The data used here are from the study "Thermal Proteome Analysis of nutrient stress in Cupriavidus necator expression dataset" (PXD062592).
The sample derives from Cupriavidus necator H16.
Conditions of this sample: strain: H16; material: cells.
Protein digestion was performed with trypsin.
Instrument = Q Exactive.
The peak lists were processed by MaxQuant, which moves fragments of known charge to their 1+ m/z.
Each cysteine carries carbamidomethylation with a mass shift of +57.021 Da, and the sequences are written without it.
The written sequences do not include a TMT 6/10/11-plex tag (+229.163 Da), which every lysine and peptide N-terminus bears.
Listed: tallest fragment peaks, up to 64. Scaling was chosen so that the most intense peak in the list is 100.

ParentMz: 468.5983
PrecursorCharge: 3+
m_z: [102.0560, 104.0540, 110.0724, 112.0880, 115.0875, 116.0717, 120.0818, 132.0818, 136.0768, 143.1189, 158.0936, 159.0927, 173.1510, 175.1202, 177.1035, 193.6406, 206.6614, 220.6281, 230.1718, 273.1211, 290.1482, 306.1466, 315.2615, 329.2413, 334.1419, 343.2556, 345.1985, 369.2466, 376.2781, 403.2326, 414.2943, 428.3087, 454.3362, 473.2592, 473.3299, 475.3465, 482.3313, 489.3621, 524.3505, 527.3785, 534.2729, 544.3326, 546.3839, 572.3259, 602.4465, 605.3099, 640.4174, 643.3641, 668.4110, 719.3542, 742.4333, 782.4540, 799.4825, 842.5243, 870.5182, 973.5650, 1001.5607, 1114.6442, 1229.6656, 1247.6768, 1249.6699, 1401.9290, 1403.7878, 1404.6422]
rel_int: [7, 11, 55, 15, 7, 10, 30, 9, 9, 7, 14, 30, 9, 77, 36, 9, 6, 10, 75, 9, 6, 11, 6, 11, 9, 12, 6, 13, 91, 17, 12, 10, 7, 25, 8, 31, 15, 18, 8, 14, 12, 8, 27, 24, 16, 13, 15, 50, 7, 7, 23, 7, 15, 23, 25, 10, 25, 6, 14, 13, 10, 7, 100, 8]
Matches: {"RIWNAMIDR": "very strong, 99%"}
PTMs: only the fixed ones | Precursor error: +1.7 ppm | Share of listed intensity explained: 44% | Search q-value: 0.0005 | Organism: Cupriavidus necator | Order not shown by the fragments: I2-W3
Annotation:
104.0540 → M immonium
112.0880 → R-NH3 immonium
158.0936 → y1-NH3
159.0927 → W immonium
175.1202 → y1
193.6406 → b1++
230.1718 → tag ion
273.1211 → y2-NH3
290.1482 → y2
403.2326 → y3
482.3313 → b2-NH3
534.2729 → y4
605.3099 → y5
668.4110 → b3-NH3
719.3542 → y6
782.4540 → b4-NH3
799.4825 → b4
842.5243 → a5
870.5182 → b5
973.5650 → a6
1001.5607 → b6
1114.6442 → b7
1229.6656 → b8
1403.7878 → prec